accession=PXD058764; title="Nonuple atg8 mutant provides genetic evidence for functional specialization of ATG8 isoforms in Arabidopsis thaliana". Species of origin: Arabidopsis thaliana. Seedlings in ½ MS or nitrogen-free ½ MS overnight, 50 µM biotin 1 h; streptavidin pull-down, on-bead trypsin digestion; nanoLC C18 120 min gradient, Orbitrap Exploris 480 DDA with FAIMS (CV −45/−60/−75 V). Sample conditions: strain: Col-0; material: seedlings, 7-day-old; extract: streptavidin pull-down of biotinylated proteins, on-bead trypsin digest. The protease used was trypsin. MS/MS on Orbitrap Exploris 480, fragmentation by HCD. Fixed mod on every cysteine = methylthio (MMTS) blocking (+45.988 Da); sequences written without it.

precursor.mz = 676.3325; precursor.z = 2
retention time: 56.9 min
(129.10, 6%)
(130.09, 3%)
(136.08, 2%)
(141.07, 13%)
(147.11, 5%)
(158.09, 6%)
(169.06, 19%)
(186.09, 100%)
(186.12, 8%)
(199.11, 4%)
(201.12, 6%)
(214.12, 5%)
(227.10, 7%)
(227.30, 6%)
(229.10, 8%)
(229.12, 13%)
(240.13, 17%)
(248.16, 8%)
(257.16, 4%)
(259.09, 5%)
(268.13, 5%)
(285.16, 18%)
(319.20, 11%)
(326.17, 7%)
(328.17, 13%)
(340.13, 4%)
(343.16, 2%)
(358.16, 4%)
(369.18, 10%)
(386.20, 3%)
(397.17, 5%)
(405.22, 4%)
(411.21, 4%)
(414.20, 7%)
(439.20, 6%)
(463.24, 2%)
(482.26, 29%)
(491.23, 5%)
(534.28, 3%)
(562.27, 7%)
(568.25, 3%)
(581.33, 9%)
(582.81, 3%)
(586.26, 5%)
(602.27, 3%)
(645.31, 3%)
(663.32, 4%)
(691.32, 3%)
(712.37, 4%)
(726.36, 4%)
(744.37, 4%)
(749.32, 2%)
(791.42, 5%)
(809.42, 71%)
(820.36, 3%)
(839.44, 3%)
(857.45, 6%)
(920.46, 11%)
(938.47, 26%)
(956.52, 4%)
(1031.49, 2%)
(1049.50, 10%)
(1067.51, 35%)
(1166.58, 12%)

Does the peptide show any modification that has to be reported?
No, none.

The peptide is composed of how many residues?
12 residues in total.

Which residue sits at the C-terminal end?
Lysine (K).

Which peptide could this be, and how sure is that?
ANVEEPMVYATK (prob. 0.99)

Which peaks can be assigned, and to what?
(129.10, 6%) [y1-H2O+]
(130.09, 3%) [y1-NH3+]
(136.08, 2%) [imm(Y)]
(141.07, 13%) [n/a]
(147.11, 5%) [y1+]
(158.09, 6%) [a2+]
(169.06, 19%) [b2-NH3+]
(186.09, 100%) [b2+]
(186.12, 8%) [NV-CO internal]
(199.11, 4%) [EP-CO internal]
(201.12, 6%) [VE-CO internal]
(214.12, 5%) [NV internal]
(227.10, 7%) [EP internal]
(227.30, 6%) [n/a]
(229.10, 8%) [PM internal]
(229.12, 13%) [VE internal]
(240.13, 17%) [n/a]
(248.16, 8%) [y2+]
(257.16, 4%) [a3+]
(259.09, 5%) [EE internal]
(268.13, 5%) [b3-NH3+]
(285.16, 18%) [b3+]
(319.20, 11%) [y3+]
(326.17, 7%) [n/a]
(328.17, 13%) [PMV internal]
(340.13, 4%) [n/a]
(343.16, 2%) [NVE internal]
(358.16, 4%) [VEE internal]
(369.18, 10%) [n/a]
(386.20, 3%) [a4+]
(397.17, 5%) [b4-NH3+]
(405.22, 4%) [y7++]
(411.21, 4%) [n/a]
(414.20, 7%) [b4+]
(439.20, 6%) [n/a]
(463.24, 2%) [n/a]
(482.26, 29%) [y4+]
(491.23, 5%) [PMVY internal]
(534.28, 3%) [n/a]
(562.27, 7%) [PMVYA internal]
(568.25, 3%) [n/a]
(581.33, 9%) [y5+]
(582.81, 3%) [n/a]
(586.26, 5%) [n/a]
(602.27, 3%) [n/a]
(645.31, 3%) [n/a]
(663.32, 4%) [PMVYAT internal]
(691.32, 3%) [n/a]
(712.37, 4%) [y6+]
(726.36, 4%) [n/a]
(744.37, 4%) [n/a]
(749.32, 2%) [n/a]
(791.42, 5%) [y7-H2O+]
(809.42, 71%) [y7+]
(820.36, 3%) [n/a]
(839.44, 3%) [n/a]
(857.45, 6%) [n/a]
(920.46, 11%) [y8-H2O+]
(938.47, 26%) [y8+]
(956.52, 4%) [n/a]
(1031.49, 2%) [n/a]
(1049.50, 10%) [y9-H2O+]
(1067.51, 35%) [y9+]
(1166.58, 12%) [y10+]

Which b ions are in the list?
b2, b3 and b4.

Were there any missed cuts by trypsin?
It has none.

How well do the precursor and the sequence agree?
Against the calculated m/z of 676.3318, the error is +1.1 ppm.

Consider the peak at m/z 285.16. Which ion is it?
You are looking at b3+ at m/z 285.16, which corresponds to the first 3 residues (ANV), charge 1+.